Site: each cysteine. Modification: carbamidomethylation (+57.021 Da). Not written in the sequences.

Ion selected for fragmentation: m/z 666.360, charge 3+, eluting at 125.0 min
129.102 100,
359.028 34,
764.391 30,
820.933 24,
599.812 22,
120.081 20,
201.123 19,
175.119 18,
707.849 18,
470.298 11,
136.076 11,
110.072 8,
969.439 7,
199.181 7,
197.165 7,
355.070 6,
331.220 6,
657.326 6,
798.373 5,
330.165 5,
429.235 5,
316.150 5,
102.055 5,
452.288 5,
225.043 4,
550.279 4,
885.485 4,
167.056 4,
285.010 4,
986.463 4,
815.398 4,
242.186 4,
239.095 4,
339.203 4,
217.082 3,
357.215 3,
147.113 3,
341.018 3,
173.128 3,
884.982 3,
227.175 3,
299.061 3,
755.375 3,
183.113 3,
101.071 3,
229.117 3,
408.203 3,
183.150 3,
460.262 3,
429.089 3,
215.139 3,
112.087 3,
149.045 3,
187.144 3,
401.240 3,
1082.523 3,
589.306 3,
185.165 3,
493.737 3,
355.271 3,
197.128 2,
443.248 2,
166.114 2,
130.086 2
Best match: DLKIITDVIGNPEEERR (confidence 0.99)
Modifications: none
Elemental formula: C85H145N25O30
Monoisotopic mass: 1996.0589 Da
Organism: Homo sapiens
Neutral mass: 1996.058 Da
Assignments: 102.06 E immonium; 112.09 R-NH3 immonium; 166.11 y2++; 175.12 y1; 187.14 internal-IT-CO; 197.13 internal-IT-H2O; 199.18 internal-II-CO; 201.12 a2; 215.14 internal-IT; 217.08 internal-TD; 227.18 internal-II; 229.12 b2; 242.19 internal-LK; 316.15 internal-TDV; 330.17 internal-ITD; 331.22 y2; 339.20 b3-H2O; 355.27 internal-LKI; 357.22 b3; 408.20 y6++; 429.24 internal-ITDV; 443.25 internal-IITD; 452.29 b4-H2O; 460.26 y3; 470.30 b4; 493.74 y8++; 550.28 y9++; 589.31 y4; 599.81 y10++; 657.33 y11++; 707.85 y12++; 764.39 y13++; 798.37 y6-NH3; 815.40 y6; 820.93 y14++; 884.98 y15++; 885.49 y15++ iso1; 969.44 y8-NH3; 986.46 y8; 1082.52 y9-NH3

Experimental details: Sample origin: Homo sapiens. The peptides come from proteins digested with trypsin. Ions fragmented via HCD.